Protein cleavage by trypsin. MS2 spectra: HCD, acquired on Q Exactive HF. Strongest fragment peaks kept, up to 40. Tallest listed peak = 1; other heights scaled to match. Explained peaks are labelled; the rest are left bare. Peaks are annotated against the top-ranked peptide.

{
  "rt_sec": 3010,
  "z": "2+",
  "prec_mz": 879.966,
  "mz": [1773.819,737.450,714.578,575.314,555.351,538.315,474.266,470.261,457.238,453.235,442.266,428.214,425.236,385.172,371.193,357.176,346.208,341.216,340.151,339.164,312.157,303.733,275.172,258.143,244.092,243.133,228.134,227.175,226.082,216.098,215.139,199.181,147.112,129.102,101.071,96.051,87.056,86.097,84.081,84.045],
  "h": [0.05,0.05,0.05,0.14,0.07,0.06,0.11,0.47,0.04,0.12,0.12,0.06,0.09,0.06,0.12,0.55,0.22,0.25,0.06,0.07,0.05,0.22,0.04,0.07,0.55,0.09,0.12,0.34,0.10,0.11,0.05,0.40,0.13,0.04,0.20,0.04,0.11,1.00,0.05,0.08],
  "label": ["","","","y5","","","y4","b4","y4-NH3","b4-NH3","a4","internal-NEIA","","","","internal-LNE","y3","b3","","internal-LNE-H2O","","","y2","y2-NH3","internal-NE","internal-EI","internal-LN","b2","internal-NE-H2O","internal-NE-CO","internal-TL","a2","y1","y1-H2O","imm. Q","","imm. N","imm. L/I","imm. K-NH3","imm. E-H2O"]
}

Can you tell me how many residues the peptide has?
16 residues long.

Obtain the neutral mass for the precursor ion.
1757.917 Da, obtained as 2 × (m/z − 1.00728).

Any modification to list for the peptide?
Negative.

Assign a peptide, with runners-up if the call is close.
ILNEIANDSTLTQAQK (confidence 0.99)

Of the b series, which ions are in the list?
b2, b3 and b4.